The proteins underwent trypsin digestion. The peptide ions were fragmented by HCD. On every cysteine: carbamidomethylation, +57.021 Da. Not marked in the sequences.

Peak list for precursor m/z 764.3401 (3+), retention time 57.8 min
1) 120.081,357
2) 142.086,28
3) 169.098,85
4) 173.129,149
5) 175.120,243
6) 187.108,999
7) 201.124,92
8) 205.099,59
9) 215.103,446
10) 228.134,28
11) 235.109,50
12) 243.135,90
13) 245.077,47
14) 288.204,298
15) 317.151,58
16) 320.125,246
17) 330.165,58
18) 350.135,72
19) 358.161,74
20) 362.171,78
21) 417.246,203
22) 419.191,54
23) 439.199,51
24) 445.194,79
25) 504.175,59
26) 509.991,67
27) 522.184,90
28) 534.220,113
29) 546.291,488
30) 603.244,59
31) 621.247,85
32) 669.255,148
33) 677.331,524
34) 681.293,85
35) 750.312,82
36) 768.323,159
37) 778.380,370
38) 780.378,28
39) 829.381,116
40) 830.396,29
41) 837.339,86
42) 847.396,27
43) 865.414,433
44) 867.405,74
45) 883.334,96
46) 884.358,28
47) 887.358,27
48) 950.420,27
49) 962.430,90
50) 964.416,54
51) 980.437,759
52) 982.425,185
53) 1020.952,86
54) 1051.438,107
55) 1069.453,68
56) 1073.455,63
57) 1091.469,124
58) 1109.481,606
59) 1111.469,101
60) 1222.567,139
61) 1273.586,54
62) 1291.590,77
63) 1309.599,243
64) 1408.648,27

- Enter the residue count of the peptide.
  20 residues in total.

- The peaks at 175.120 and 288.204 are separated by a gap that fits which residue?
  The gap comes to 113.084. The residue that fits is leucine or isoleucine (L/I), residue mass 113.084.

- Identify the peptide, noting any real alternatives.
  DVFGDFSDVSLEDSTMEEIR, near certain

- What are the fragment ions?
  y(1) (175.120), y(2) (288.204), y(3) (417.246), y(4) (546.291), y(5) (677.331), y(6) (778.380), y(7) (865.414), y(8) (980.437), y(9) (1109.481), y(10) (1222.567), y(11) (1309.599), b(2) (215.103), b(3) (362.171), b(4) (419.191), b(5) (534.220), b(6) (681.293), b(7) (768.323), b(9) (982.425), b(10) (1069.453), y(5)-H2O^2 (330.165), y(7)-H2O (847.396), y(8)-H2O (962.430), y(9)-H2O (1091.469), y(11)-H2O (1291.590), b(7)-H2O (750.312), b(9)-H2O (964.416), b(10)-H2O (1051.438), a(2) (187.108), int. SL-CO (173.129), int. SL (201.124), int. FG (205.099), int. FS (235.109), int. LE (243.135), int. ED (245.077), int. FGD (320.125), int. DFS (350.135), int. LED (358.161), int. SLED (445.194), F immonium (120.081)

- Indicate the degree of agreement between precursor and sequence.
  +1.6 ppm, based on a calculated m/z of 764.3389.

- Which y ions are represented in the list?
  y1, y2, y3, y4, y5, y6, y7, y8, y9, y10 and y11.

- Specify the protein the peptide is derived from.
  Uncharacterized protein C19orf44 (C19orf44, Q9H6X5), residues 13 to 32.

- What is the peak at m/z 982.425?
  The peak at m/z 982.425 is b(9): the first 9 residues (DVFGDFSDV), charge 1+.